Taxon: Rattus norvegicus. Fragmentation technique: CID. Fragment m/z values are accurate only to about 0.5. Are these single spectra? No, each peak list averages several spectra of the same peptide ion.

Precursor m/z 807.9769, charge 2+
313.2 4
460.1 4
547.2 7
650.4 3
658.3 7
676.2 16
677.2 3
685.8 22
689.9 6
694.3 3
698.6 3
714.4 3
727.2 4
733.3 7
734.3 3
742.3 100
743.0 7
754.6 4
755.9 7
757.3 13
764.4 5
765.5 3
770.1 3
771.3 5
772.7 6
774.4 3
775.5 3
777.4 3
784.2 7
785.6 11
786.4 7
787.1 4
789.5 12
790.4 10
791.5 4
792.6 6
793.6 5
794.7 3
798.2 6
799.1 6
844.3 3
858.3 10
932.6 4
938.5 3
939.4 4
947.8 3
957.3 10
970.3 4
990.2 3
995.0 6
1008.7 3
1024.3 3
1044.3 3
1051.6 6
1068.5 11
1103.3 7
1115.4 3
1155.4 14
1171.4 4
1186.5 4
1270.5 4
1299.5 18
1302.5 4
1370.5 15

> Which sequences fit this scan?
NVVFSPLSISAALAIL
Confidence: 99%
Also possible: none

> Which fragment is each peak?
b13 at 1299.5 | b14 at 1370.5 | y12 at 1155.4 | b7 at 757.3 | y11 at 1068.5 | b9 at 957.3 | y9 at 858.3 | y7 at 658.3 | b5 at 547.2 | y8 at 771.3 | y13 at 1302.5 | b4 at 460.1 | b9-H2O at 939.4 | b12 at 1186.5 | b10 at 1044.3 | b11 at 1115.4 | b8 at 844.3

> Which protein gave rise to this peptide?
Serine protease inhibitor A3K (Serpina3k, P05545), residues 68 to 83.

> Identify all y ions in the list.
y7, y8, y9, y11, y12 and y13.

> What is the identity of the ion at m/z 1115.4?
The ion b11 gives the peak at m/z 1115.4; it corresponds to the first 11 residues (NVVFSPLSISA), charge 1+.